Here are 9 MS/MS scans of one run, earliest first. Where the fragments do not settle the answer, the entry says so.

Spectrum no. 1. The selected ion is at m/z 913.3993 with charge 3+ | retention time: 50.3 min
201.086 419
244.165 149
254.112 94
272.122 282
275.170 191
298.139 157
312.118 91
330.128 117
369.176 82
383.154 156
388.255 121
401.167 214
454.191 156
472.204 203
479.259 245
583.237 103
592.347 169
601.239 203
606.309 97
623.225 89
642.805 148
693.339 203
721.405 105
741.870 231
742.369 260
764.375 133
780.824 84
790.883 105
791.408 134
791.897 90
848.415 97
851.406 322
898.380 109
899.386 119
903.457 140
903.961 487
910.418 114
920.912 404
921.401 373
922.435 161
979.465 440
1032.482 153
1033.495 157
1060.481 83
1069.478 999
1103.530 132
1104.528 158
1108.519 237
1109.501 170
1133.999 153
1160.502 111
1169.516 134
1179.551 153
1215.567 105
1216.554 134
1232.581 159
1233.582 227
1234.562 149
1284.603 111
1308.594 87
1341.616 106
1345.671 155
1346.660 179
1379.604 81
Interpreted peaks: no ion series assigned
Ranking: none found
Precursor neutral mass: 2737.176 Da

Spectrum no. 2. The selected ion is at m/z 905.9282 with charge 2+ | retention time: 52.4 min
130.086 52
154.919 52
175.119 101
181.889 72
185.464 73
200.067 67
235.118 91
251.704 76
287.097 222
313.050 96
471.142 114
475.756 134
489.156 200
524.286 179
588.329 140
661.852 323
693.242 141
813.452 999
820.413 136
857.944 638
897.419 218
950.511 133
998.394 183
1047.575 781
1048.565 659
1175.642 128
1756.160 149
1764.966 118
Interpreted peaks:
m/z 175.119: y1
m/z 813.452: y7
m/z 950.511: y8
m/z 475.756: y8 2+
m/z 1047.575: y9
m/z 524.286: y9 2+
m/z 1175.642: y11
m/z 661.852: y12 2+
m/z 287.097: b2
m/z 489.156: b4
m/z 693.242: b6
m/z 998.394: b9
m/z 471.142: b4-H2O
m/z 897.419: parent-NH3 2+
m/z 235.118: int(PH)
Ranking:
- (cam)-DNSDFGAPHPQVQSVR	0.70
Precursor neutral mass: 1809.842 Da

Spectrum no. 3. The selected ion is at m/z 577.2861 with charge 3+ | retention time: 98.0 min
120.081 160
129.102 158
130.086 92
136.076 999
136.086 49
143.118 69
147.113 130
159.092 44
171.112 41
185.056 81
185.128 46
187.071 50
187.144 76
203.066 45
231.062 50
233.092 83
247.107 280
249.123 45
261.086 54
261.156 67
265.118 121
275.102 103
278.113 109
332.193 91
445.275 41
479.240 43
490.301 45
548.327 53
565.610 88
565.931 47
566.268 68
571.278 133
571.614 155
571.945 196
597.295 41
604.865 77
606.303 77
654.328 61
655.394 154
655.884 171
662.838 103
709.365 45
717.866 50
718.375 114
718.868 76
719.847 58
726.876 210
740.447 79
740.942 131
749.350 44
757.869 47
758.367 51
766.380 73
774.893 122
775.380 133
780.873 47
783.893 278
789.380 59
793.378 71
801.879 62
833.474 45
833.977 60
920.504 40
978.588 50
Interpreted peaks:
m/z 147.113: y1
m/z 606.303: y10 2+
m/z 662.838: y11 2+
m/z 726.876: y12 2+
m/z 783.893: y13 2+
m/z 278.113: b2
m/z 129.102: y1-H2O
m/z 130.086: y1-NH3
m/z 597.295: y10-H2O 2+
m/z 654.328: y11-NH3 2+
m/z 717.866: y12-H2O 2+
m/z 774.893: y13-H2O 2+
m/z 775.380: y13-NH3 2+
m/z 261.086: b2-NH3
m/z 571.278: parent-H2O 3+
m/z 571.614: parent-NH3 3+
m/z 143.118: int(LG-CO)
m/z 171.112: int(LG)
m/z 136.076: Y immonium
m/z 571.945: parent-NH3 3+ 13C
Ranking:
- YNQILRIEEELGSK + a calcium ion in place of two protons (+37.947 Da) (site open)	0.40
Precursor neutral mass: 1728.836 Da

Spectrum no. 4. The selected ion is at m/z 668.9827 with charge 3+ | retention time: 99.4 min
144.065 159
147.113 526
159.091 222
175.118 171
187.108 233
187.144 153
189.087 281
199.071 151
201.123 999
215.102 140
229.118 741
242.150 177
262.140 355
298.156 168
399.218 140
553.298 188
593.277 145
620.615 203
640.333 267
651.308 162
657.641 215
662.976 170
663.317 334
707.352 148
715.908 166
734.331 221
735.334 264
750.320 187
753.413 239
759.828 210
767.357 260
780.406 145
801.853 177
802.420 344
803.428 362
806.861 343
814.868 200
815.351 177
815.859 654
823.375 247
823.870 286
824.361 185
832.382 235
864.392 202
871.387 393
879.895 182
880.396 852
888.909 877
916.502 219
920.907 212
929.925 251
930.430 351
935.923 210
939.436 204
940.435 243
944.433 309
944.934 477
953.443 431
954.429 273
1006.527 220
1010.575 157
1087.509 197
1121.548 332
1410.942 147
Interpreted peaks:
m/z 147.113: y1
m/z 262.140: y2
m/z 832.382: y13 2+
m/z 888.909: y14 2+
m/z 953.443: y15 2+
m/z 229.118: b2
m/z 750.320: b6
m/z 864.392: b7
m/z 734.331: b12 2+
m/z 815.859: b13 2+
m/z 929.925: b15 2+
m/z 759.828: y12-NH3 2+
m/z 823.375: y13-H2O 2+
m/z 823.870: y13-NH3 2+
m/z 879.895: y14-H2O 2+
m/z 880.396: y14-NH3 2+
m/z 944.433: y15-H2O 2+
m/z 944.934: y15-NH3 2+
m/z 806.861: b13-H2O 2+
m/z 920.907: b15-H2O 2+
m/z 201.123: a2
m/z 662.976: parent-H2O 3+
m/z 663.317: parent-NH3 3+
m/z 242.150: int(LQ)
m/z 930.430: b15 2+ 13C
Ranking:
- VELQELNDRFANYIDK and a calcium ion in place of two protons (+37.947 Da), position not fixed by the fragments	0.90
Source protein: Vimentin (Vim, P20152) | Precursor neutral mass: 2003.926 Da

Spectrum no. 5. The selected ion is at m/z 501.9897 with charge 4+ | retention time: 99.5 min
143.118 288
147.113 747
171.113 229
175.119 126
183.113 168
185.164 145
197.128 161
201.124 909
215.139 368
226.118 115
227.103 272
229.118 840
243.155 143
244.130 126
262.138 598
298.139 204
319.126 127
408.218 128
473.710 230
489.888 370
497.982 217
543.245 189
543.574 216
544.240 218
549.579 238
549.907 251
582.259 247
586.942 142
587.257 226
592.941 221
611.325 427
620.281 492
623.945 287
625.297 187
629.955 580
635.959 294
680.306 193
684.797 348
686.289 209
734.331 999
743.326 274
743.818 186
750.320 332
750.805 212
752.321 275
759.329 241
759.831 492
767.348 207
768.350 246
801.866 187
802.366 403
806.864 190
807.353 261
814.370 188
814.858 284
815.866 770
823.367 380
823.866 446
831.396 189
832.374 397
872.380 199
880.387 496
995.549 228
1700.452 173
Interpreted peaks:
m/z 147.113: y1
m/z 262.138: y2
m/z 768.350: y12 2+
m/z 832.374: y13 2+
m/z 592.941: y14 3+
m/z 635.959: y15 3+
m/z 229.118: b2
m/z 750.320: b6
m/z 734.331: b12 2+
m/z 815.866: b13 2+
m/z 244.130: y2-H2O
m/z 759.329: y12-H2O 2+
m/z 759.831: y12-NH3 2+
m/z 823.367: y13-H2O 2+
m/z 823.866: y13-NH3 2+
m/z 880.387: y14-NH3 2+
m/z 806.864: b13-H2O 2+
m/z 807.353: b13-NH3 2+
m/z 201.124: a2
Ranking:
- VELQELNDRFANYIDK and a calcium ion in place of two protons (+37.947 Da), position not fixed by the fragments	0.90
Source protein: Vimentin (Vim, P20152) | Precursor neutral mass: 2003.930 Da

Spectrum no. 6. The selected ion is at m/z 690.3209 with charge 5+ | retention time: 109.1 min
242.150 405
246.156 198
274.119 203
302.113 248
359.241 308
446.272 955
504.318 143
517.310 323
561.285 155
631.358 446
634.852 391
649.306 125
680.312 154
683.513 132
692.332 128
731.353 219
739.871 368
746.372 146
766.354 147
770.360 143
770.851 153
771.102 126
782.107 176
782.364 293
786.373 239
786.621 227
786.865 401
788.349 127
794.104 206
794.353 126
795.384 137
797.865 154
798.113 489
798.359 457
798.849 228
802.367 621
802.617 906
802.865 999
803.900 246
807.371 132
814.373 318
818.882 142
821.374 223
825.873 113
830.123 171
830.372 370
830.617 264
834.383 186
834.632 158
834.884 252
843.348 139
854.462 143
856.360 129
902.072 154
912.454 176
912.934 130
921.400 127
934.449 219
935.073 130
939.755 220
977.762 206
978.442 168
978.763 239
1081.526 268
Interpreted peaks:
m/z 246.156: y2
m/z 359.241: y3
m/z 446.272: y4
m/z 517.310: y5
m/z 631.358: y6
m/z 746.372: y7
m/z 739.871: y13 2+
m/z 803.900: y14 2+
m/z 934.449: y24 3+
m/z 242.150: b2
m/z 921.400: b15 2+
m/z 939.755: b23 3+
m/z 977.762: b24 3+
m/z 731.353: y13-NH3 2+
m/z 795.384: y14-NH3 2+
Ranking:
- LQEEM(ox)LQREEAESTLQSFRQDVDNASLAR + a calcium ion in place of two protons (+37.947 Da) (site open)	0.40
Precursor neutral mass: 3446.568 Da

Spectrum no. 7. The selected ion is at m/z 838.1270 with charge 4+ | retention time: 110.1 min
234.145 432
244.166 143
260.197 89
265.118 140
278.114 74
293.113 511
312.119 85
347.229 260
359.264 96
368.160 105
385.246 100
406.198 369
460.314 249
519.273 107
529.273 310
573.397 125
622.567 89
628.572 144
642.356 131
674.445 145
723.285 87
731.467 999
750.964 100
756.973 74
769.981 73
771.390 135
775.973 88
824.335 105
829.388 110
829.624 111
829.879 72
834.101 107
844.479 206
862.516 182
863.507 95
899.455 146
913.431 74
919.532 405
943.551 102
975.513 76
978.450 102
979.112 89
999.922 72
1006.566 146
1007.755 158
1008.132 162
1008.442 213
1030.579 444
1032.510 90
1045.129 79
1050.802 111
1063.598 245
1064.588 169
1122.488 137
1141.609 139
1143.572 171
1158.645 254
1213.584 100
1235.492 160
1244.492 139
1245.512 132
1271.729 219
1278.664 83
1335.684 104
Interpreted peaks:
m/z 234.145: y2
m/z 347.229: y3
m/z 460.314: y4
m/z 573.397: y5
m/z 674.445: y6
m/z 731.467: y7
m/z 862.516: y8
m/z 919.532: y9
m/z 1006.566: y10
m/z 1063.598: y11
m/z 1278.664: y14
m/z 1335.684: y15
m/z 978.450: y28 3+
m/z 1244.492: b24 2+
m/z 312.119: b3-H2O
m/z 1235.492: b24-H2O 2+
m/z 385.246: int(GTLL)
Ranking:
- EAESC(cam)DC(cam)LQGFQLTHSLGGGTGSGMGTLLISK with a calcium ion in place of two protons (+37.947 Da) (unlocalised)	0.40
Precursor neutral mass: 3348.479 Da

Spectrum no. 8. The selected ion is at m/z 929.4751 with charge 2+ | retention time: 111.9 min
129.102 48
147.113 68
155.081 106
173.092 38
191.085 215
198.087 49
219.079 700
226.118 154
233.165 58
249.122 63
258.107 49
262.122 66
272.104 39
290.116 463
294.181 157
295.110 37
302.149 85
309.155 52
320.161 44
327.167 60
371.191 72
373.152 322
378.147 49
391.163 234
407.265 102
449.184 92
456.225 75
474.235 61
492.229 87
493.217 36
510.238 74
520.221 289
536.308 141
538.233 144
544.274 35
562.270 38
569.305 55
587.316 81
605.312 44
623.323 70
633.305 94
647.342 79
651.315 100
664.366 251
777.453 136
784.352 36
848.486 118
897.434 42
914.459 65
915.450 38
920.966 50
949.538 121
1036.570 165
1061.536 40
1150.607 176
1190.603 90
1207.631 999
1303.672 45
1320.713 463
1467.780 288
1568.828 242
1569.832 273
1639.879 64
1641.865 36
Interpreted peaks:
m/z 147.113: y1
m/z 294.181: y2
m/z 407.265: y3
m/z 536.308: y4
m/z 664.366: y5
m/z 777.453: y6
m/z 848.486: y7
m/z 949.538: y8
m/z 1036.570: y9
m/z 1150.607: y10
m/z 1207.631: y11
m/z 1320.713: y12
m/z 1467.780: y13
m/z 1568.828: y14
m/z 1639.879: y15
m/z 219.079: b2
m/z 290.116: b3
m/z 391.163: b4
m/z 538.233: b5
m/z 651.315: b6
m/z 129.102: y1-H2O
m/z 647.342: y5-NH3
m/z 1190.603: y11-NH3
m/z 155.081: b2-CH4SO
m/z 226.118: b3-CH4SO
m/z 272.104: b3-H2O
m/z 327.167: b4-CH4SO
m/z 373.152: b4-H2O
m/z 474.235: b5-CH4SO
m/z 520.221: b5-H2O
m/z 587.316: b6-CH4SO
m/z 633.305: b6-H2O
m/z 191.085: a2
m/z 262.122: a3
m/z 510.238: a5
m/z 623.323: a6
m/z 920.966: parent-NH3 2+
m/z 173.092: int(AT)
m/z 249.122: int(TF)
m/z 258.107: int(QE)
m/z 302.149: int(ATF-H2O)
m/z 320.161: int(ATF)
m/z 371.191: int(IQE)
m/z 1569.832: y14 13C
Ranking:
- M(ox)AATFIGNSTAIQELFK	0.65
- MSATFIGNSTAIQELFK	0.25
Precursor neutral mass: 1856.936 Da

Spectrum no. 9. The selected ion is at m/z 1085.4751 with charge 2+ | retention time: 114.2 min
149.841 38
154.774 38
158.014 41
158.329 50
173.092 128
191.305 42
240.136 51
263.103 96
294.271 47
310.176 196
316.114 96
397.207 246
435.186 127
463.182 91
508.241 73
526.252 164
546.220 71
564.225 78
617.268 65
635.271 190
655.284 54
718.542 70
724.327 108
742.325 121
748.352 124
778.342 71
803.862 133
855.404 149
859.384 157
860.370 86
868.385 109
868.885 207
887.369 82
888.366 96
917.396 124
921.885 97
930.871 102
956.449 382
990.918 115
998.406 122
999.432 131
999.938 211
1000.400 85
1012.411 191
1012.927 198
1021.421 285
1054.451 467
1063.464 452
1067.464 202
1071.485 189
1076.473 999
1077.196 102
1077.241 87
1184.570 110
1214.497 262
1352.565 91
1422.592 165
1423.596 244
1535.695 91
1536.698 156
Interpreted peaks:
m/z 310.176: y2
m/z 397.207: y3
m/z 526.252: y4
m/z 655.284: y5
m/z 742.325: y6
m/z 855.404: y7
m/z 956.449: y8
m/z 1071.485: y9
m/z 1184.570: y10
m/z 1422.592: y12
m/z 1535.695: y13
m/z 803.862: y14 2+
m/z 868.385: y15 2+
m/z 999.432: y17 2+
m/z 173.092: b2
m/z 435.186: b4
m/z 564.225: b5
m/z 635.271: b6
m/z 748.352: b7
m/z 1214.497: b11
m/z 508.241: y4-H2O
m/z 1054.451: y9-NH3
m/z 859.384: y15-H2O 2+
m/z 917.396: y16-NH3 2+
m/z 990.918: y17-NH3 2+
m/z 546.220: b5-H2O
m/z 1076.473: parent-H2O 2+
m/z 263.103: int(FD)
m/z 316.114: int(DEA)
m/z 463.182: int(AFDE)
m/z 868.885: y15 2+ 13C
m/z 999.938: y17 2+ 13C
m/z 1423.596: y12 13C
m/z 1536.698: y13 13C
Ranking:
- TAFDEAIAELDTLSEESYK + a calcium ion in place of two protons (+37.947 Da) (site open)	0.90
Source protein: 14-3-3 protein zeta/delta (Ywhaz, P63101) | Precursor neutral mass: 2168.936 Da

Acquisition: Biological source: Mus musculus. Sample conditions: material: retina; genotype: Pde6b rd10 homozygous; health: retinitis pigmentosa model; time: postnatal day 38; setting: dark rearing to postnatal day 28, then cyclic light rearing for 9 days; sex: male. Digest: trypsin. Run on Q Exactive, fragmented with HCD.